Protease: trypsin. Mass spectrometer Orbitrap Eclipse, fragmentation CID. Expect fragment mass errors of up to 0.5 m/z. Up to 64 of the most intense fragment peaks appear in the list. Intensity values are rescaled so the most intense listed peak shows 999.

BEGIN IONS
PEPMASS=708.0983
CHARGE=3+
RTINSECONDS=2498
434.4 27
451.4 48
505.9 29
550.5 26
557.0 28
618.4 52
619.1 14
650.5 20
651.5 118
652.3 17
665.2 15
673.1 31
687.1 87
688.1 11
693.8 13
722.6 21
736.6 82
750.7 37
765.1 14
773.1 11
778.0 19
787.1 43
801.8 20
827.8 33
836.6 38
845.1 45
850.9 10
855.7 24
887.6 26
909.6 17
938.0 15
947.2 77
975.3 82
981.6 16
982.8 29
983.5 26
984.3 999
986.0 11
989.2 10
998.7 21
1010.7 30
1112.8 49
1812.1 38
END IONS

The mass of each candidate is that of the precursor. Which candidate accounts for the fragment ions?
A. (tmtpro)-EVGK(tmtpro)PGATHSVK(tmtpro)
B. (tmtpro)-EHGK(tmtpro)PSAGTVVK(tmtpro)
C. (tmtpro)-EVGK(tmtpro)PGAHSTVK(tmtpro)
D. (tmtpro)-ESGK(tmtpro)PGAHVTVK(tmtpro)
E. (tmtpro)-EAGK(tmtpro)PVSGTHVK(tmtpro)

Best fit: D
Tally of matched b and y ions: 6 for A, 8 for B, 8 for C, 18 for D and 7 for E.

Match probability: 0.99
Peak identities: 651.5 y3, 687.1 b8^2, 736.6 b9^2, 618.4 b7^2, 1112.8 y8, 451.4 y1, 845.1 y11^2, 787.1 b10^2, 750.7 y4, 827.8 b11-H2O^2, 1010.7 b4, 505.9 b4^2, 982.8 a4, 557.0 y8^2, 550.5 y2, 887.6 y5, 998.7 y7-NH3